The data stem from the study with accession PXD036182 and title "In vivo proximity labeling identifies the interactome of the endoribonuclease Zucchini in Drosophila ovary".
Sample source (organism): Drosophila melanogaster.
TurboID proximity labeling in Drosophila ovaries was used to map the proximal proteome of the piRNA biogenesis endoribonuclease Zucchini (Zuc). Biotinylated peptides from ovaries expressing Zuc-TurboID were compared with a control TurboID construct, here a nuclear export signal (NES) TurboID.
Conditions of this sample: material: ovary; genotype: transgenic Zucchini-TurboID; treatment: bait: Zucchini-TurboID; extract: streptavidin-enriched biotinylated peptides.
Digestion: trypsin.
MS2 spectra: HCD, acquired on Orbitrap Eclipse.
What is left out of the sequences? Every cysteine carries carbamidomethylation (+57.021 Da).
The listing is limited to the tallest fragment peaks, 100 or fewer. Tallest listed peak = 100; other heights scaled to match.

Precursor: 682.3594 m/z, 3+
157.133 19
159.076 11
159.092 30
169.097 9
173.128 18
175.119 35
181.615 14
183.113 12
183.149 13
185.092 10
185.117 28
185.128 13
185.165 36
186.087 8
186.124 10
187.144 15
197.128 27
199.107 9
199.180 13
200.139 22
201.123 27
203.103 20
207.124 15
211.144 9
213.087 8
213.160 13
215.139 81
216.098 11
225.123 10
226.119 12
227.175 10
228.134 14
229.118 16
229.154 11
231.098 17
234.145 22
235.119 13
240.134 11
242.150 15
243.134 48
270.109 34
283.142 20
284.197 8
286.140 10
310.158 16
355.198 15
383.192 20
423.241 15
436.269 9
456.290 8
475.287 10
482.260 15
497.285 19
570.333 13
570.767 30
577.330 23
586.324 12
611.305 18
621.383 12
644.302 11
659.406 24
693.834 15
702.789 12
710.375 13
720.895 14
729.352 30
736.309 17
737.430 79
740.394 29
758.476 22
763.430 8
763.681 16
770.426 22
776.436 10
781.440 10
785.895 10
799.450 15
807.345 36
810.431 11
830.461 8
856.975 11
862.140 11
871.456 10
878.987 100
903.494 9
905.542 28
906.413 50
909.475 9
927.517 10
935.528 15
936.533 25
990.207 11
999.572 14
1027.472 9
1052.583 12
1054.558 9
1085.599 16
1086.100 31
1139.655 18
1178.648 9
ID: CVIEHN(-nh3)AVPHFVALLQSK
Estimated probability: 70%
Other candidates: something unlisted (prob. 30%)
Neutral mass: 2044.056 Da
Labelled peaks:
  234.145 y2
  475.287 y4
  659.406 y6
  758.476 y7
  905.542 y8
  1139.655 y10
  570.333 y10^2
  736.309 b6
  807.345 b7
  906.413 b8
  570.767 b10^2
  644.302 b11^2
  693.834 b12^2
  729.352 b13^2
  785.895 b14^2